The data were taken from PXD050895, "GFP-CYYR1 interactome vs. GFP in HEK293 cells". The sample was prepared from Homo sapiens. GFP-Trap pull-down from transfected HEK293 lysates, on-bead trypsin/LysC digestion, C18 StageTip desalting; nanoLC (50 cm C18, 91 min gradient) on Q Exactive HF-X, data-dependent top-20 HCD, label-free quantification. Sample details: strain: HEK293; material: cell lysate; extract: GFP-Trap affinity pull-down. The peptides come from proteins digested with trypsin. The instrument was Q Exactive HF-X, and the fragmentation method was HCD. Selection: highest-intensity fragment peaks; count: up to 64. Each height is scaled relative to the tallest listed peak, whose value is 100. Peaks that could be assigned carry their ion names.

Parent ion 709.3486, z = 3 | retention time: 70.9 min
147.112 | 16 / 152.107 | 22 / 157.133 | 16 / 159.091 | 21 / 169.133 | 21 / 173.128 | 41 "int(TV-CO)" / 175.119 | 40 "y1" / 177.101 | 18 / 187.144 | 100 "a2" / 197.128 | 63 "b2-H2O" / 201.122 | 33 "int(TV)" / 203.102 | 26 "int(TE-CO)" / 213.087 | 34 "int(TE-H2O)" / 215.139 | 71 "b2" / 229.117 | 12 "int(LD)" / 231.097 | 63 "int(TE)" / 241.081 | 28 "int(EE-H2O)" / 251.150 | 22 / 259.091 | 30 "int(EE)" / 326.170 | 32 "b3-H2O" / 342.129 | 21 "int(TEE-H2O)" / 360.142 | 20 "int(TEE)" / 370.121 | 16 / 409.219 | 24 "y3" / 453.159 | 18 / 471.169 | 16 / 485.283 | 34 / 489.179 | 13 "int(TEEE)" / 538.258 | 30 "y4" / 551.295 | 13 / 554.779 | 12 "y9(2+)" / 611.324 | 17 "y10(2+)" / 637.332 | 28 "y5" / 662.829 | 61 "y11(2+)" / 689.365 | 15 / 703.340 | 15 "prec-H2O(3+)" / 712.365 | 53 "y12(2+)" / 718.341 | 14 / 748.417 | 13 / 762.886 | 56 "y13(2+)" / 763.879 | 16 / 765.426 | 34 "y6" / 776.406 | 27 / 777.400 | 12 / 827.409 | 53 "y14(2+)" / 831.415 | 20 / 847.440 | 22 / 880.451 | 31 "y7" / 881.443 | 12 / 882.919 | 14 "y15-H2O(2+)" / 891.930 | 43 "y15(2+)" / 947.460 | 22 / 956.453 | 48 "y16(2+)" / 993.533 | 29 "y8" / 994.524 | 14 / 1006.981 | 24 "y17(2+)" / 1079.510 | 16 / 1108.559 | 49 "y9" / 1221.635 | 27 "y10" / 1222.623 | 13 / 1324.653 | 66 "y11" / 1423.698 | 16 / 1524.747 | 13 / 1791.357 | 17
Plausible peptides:
  LTEEETVCLDLDKVEAYR, firm, 99%
Monoisotopic mass: 2125.0249 Da
Precursor error: -0.4 ppm
Intensity explained: 73%
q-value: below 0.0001
From protein: Desmoplakin (DSP, P15924)
Taxon: Homo sapiens
Measured neutral mass: 2125.024 Da